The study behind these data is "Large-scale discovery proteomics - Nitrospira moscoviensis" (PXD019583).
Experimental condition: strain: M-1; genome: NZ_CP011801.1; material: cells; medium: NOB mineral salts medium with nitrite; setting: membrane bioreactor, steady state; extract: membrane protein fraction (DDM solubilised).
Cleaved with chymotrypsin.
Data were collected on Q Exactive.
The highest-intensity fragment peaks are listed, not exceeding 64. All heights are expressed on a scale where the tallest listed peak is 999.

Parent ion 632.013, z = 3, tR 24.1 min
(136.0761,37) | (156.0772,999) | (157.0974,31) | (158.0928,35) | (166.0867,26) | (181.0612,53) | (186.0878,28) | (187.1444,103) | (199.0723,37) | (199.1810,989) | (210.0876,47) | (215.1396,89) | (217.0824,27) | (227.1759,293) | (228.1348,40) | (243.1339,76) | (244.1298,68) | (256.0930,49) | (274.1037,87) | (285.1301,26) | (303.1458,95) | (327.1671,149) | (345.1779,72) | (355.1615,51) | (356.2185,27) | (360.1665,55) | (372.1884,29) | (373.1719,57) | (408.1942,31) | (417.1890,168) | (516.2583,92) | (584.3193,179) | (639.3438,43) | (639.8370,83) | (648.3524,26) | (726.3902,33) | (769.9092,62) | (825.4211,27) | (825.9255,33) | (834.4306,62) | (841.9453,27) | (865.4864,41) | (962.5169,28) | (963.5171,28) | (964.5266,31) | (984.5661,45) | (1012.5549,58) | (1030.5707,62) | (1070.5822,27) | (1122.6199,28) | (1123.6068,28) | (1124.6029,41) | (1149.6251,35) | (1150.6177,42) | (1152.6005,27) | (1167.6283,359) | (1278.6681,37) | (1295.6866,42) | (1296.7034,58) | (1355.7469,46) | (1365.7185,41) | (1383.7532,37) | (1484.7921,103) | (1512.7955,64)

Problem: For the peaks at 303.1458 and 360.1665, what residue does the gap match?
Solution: Here the gap is 57.0207, a match for glycine (G) with its residue mass of 57.0215.

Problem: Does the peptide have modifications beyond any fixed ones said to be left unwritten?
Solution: No, none.

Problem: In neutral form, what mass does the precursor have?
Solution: It is 1893.017 Da, since (m/z − 1.00728) × 3 gives that value.

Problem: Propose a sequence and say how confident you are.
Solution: IIESGVQPGERVIVGGFH (99%)

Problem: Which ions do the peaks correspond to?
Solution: 156.08 = y(1); 157.10 = internal GV; 199.07 = internal ES-H2O; 199.18 = a(2); 215.14 = internal IE-CO; 217.08 = internal ES; 227.18 = b(2); 228.13 = internal VQ; 243.13 = internal IE; 244.13 = internal SGV; 256.09 = internal ESG-H2O; 274.10 = internal ESG; 303.15 = y(2); 356.22 = b(3); 360.17 = y(3); 372.19 = internal SGVQ; 373.17 = internal ESGV; 417.19 = y(4); 516.26 = y(5); 584.32 = y(11)++; 639.34 = y(12)-H2O++; 639.84 = y(12)-NH3++; 648.35 = y(12)++; 726.39 = y(14)++; 769.91 = y(15)++; 825.42 = y(16)-H2O++; 825.93 = y(16)-H2O++ M+1; 834.43 = y(16)++; 1070.58 = y(10); 1149.63 = y(11)-H2O; 1167.63 = y(11); 1278.67 = y(12)-NH3; 1295.69 = y(12)

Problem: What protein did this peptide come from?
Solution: RND efflux system, membrane fusion protein (NITMOv2_0024, A0A0K2G6A9), residues 352 to 369.

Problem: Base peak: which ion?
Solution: The signal at m/z 156.0772 corresponds to y(1), namely the last residue (H), charge 1+.

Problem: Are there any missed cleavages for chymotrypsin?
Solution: 1, C-terminal to F17.

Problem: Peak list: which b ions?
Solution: b2 and b3.